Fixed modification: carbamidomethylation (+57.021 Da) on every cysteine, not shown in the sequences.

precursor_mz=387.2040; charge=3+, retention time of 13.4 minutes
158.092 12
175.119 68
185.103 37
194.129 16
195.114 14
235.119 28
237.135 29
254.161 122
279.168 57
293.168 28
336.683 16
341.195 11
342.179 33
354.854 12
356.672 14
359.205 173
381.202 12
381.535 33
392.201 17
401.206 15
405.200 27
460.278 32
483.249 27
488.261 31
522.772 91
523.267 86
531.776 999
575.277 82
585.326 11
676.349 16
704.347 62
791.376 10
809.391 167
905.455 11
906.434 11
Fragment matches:
- 158.092: y1-NH3
- 175.119: y1
- 195.114: b2
- 235.119: PH internal
- 254.161: PR internal
- 293.168: b5++
- 336.683: b6++
- 341.195: y3-H2O
- 342.179: y3-NH3
- 354.854: y9+++
- 356.672: y6++
- 359.205: y3
- 381.202: precursor-H2O+++
- 392.201: b7-H2O++
- 401.206: b7++
- 405.200: y7++
- 483.249: y8++
- 522.772: y9-H2O++
- 523.267: y9-NH3++
- 531.776: y9++
- 575.277: y5
- 585.326: b5
- 704.347: PRPHSE internal
- 791.376: y7-H2O
- 809.391: y7
Assignment: PPRPHSEPSR 0.99
PTMs: none
Mass error: +0.7 ppm
Protein: Uncharacterized protein C4orf17 (C4orf17, Q53FE4)
Position in protein: 107-116
Species: Homo sapiens
Observed mass: 1158.590 Da

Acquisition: The sample is from Homo sapiens. Spectra were acquired by HCD fragmentation.